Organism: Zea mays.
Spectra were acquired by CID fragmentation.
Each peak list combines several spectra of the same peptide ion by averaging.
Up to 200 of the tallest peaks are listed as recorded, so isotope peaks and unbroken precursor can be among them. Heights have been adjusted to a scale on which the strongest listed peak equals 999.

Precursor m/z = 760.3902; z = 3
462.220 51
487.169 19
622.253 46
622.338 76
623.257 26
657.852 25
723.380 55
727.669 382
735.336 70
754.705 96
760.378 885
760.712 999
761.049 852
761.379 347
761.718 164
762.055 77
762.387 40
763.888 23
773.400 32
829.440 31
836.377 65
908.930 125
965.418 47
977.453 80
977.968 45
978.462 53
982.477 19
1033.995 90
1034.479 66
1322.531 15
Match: VIIHRPIQGNDAETLC(cam)SEAR
Confidence: confident
Close rivals: none in contention
Mods: carbamidomethylation on C16; Theoretical neutral mass: 2278.1488 Da; Explained intensity: 84%; Residues the ladder does not order: V1-I2, R5-Q8, G9-D11, S17-R20
Annotation: 462.220 y4 | 622.253 y5 | 735.336 y6 | 836.377 y7 | 965.418 y8 | 1322.531 y12 | 908.930 y16^2+ | 977.453 y17^2+ | 1033.995 y18^2+ | 622.338 b11^2+ | 657.852 b12^2+ | 829.440 b15^2+ | 763.888 b14-H2O^2+ | 754.705 precursor-NH3^3+ | 760.378 precursor^3+ | 623.257 y5 13C | 760.712 precursor^3+ 13C | 761.049 precursor^3+ 13C2 | 761.379 precursor^3+ 13C3 | 977.968 y17^2+ 13C | 978.462 y17^2+ 13C2 | 1034.479 y18^2+ 13C